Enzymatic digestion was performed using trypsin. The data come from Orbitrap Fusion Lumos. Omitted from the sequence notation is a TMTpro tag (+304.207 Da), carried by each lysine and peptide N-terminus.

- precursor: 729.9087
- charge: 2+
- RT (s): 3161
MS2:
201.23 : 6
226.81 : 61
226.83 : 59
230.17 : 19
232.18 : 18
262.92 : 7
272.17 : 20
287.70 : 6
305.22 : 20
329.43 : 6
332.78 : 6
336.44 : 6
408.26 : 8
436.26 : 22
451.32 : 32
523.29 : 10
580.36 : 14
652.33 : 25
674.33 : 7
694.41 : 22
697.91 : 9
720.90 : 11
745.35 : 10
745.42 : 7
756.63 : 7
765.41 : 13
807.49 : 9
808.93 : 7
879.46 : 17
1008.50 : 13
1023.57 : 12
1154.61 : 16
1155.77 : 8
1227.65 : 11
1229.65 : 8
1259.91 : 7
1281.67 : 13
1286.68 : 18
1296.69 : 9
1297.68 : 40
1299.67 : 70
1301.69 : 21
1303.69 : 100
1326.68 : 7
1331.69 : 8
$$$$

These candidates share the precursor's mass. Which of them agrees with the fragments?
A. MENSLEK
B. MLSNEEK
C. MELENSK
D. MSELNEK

Selected: D, MSELNEK. Matched ions (b and y): 6 for A, 6 for B, 4 for C and 11 for D.

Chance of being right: 0.99
Fragment annotation: 451.32 = y1, 580.36 = y2, 694.41 = y3, 807.49 = y4, 1023.57 = y6, 436.26 = b1, 523.29 = b2, 652.33 = b3, 765.41 = b4, 879.46 = b5, 1008.50 = b6, 408.26 = a1, 720.90 = prec-H2O²⁺, 305.22 = whole tag